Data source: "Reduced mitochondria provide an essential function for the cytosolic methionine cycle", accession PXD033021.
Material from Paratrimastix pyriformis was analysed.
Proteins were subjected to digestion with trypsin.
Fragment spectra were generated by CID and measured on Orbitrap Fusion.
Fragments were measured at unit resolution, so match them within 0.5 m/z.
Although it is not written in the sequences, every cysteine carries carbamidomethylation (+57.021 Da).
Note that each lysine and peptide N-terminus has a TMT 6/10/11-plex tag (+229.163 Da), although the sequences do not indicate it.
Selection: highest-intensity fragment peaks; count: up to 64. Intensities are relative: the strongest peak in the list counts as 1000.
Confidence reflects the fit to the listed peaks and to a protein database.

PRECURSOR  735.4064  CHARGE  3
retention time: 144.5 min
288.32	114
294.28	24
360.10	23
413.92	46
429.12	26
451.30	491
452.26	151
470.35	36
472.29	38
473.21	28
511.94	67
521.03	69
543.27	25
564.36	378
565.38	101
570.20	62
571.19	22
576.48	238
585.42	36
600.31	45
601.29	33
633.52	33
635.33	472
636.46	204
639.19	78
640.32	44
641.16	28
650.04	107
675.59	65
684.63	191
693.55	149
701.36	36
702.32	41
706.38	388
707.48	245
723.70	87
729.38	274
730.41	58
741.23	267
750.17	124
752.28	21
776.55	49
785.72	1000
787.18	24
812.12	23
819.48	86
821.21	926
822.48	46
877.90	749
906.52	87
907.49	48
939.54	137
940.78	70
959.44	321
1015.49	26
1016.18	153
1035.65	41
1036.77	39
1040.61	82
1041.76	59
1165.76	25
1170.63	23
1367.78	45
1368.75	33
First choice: LEAGEPLTEESLAAIYLR
Certainty: near certain, 99%
Lower-ranked matches: nothing close
Molecular formula: C96[13C]4H163N22[15N]O32
Monoisotopic mass: 2203.1939 Da
Explained intensity: 79%
Cleavages seen: 15 of 17
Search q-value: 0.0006
Organism: Paratrimastix pyriformis
Measured neutral mass: 2203.197 Da
What each peak is:
785.72,b13²⁺
821.21,b14²⁺
877.90,b15²⁺
451.30,y3
635.33,y5
706.38,y6
564.36,y4
959.44,b16²⁺
729.38,b5
576.48,b9-H2O²⁺
636.46,y5+i
452.26,y3+i
693.55,b11²⁺
939.54,b7
750.17,b12²⁺
288.32,y2
650.04,b10²⁺
565.38,y4+i
906.52,y8
819.48,y7
1040.61,b8
1041.76,b8+i
730.41,b5+i
776.55,b13-H2O²⁺
907.49,y8+i
822.48,y15-H2O²⁺
600.31,b4
1035.65,y9
472.29,b2
701.36,a5
585.42,b9²⁺
633.52,y11²⁺
1015.49,b17²⁺
543.27,b3